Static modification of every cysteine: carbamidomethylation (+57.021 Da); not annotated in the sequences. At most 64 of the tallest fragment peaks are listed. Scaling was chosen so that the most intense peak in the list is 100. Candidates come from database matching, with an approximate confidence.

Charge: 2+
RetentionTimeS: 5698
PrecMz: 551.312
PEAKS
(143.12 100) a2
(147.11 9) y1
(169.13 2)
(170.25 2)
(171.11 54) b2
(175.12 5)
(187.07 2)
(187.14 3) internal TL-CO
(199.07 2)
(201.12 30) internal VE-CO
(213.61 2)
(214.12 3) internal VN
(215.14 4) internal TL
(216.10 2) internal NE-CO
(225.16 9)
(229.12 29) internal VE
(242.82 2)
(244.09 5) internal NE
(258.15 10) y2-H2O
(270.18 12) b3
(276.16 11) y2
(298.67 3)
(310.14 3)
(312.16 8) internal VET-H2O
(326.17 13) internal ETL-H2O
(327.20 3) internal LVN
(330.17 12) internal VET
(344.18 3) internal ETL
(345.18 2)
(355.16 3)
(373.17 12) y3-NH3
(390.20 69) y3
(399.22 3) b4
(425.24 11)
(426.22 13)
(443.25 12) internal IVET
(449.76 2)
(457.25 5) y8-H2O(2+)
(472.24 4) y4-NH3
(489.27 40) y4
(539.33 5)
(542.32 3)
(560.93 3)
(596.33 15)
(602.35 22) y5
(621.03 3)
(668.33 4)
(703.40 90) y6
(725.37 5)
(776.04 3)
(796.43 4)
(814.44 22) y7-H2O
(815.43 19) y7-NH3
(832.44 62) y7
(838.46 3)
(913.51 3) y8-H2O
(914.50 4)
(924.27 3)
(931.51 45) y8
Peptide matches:
* GIVETLVNEK (99%)
PTMs: none | Formula: C48H84N12O17 | Calculated mass: 1100.6077 Da | Share of listed intensity explained: 86% | Bonds covered: 8 of 9 | Protein: DNA gyrase subunit B (gyrB, Q6MRR8) | Position in protein: 351-360 | Species: Bdellovibrio bacteriovorus | Residues whose order the peaks leave open: G1-I2

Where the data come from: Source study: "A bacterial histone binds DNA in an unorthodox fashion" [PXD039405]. Sample conditions: organism: Bdellovibrio bacteriovorus; material: cells; extract: whole cell extract; method: Q Exactive, HCD, 120 min gradient. The digesting enzyme was trypsin. Tandem mass spectra were obtained by HCD.